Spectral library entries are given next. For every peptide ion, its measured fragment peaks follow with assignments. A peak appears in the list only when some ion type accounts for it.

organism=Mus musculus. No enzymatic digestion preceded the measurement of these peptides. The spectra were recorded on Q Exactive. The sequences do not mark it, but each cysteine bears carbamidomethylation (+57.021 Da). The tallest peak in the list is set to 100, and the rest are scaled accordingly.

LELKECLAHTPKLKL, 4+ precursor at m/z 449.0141
[102.055]=12 "imm. E"
[110.072]=24 "imm. H"
[132.102]=10 "y1+"
[215.138]=44 "a2+"
[242.186]=10 "y2-H2O+"
[243.133]=17 "b2+"
[260.196]=11 "y2+"
[598.427]=22 "y5+"
[1180.679]=10 "y10+"
[1291.715]=20 "y11-H2O+"
[1309.723]=30 "y11+"
[1437.824]=44 "y12+"
[1532.881]=36 "y13-H2O+"
[1550.902]=76 "y13+"
[1643.919]=53 "b14-H2O+"
[1661.937]=100 "b14+"
[1679.947]=35 "y14+"
Assignment confidence: confident

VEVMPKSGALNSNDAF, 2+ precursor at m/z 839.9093
[120.081]=21 "imm. F"
[166.086]=13 "y1+"
[201.123]=29 "a2+"
[202.081]=8 "int. NS"
[226.154]=12 "int. PK"
[229.118]=100 "b2+"
[237.122]=8 "y2+"
[317.109]=7 "int. SND"
[328.186]=80 "b3+"
[441.247]=7 "int. PKSGA"
[459.225]=9 "b4+"
[554.330]=20 "int. PKSGAL"
[899.464]=8 "b9+"
[1012.552]=8 "b10+"
[1126.581]=11 "b11+"
[1220.590]=58 "y12+"
[1442.688]=12 "b14+"
Assignment confidence: confident